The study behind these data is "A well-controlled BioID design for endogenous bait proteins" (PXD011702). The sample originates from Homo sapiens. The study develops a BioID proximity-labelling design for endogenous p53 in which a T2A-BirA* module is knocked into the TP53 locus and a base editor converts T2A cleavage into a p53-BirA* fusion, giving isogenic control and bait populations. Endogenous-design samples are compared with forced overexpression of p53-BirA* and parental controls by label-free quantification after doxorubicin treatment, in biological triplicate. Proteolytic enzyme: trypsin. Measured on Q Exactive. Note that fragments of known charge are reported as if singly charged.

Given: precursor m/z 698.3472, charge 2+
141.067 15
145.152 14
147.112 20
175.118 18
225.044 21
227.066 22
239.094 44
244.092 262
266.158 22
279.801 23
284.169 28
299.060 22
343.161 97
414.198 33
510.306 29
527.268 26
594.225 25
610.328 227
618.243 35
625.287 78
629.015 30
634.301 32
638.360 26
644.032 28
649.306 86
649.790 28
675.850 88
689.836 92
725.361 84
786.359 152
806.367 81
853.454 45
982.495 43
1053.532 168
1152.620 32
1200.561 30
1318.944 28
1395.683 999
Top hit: DQVAEKDPTQHK (confidence 0.99)
Modifications: none
Elemental formula: C58H94N18O22
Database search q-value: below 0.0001
Protein match: Shootin-1 (SHTN1, A0MZ66)
Location: 594-605
Order taken from the database: D1-Q2, P8-Q10
Interpreted peaks:
141.067 15 ?
145.152 14 ?
147.112 20 y1
175.118 18 ?
225.044 21 ?
227.066 22 b2-NH3
239.094 44 ?
244.092 262 b2
266.158 22 y2-H2O
279.801 23 ?
284.169 28 y2
299.060 22 ?
343.161 97 b3
414.198 33 b4
510.306 29 ?
527.268 26 y9++
594.225 25 ?
610.328 227 y5
618.243 35 ?
625.287 78 b11++
629.015 30 ?
634.301 32 ?
638.360 26 ?
644.032 28 ?
649.306 86 ?
649.790 28 ?
675.850 88 ?
689.836 92 precursor-NH3++
725.361 84 y6
786.359 152 b7
806.367 81 ?
853.454 45 y7
982.495 43 y8
1053.532 168 y9
1152.620 32 y10
1200.561 30 ?
1318.944 28 ?
1395.683 999 precursor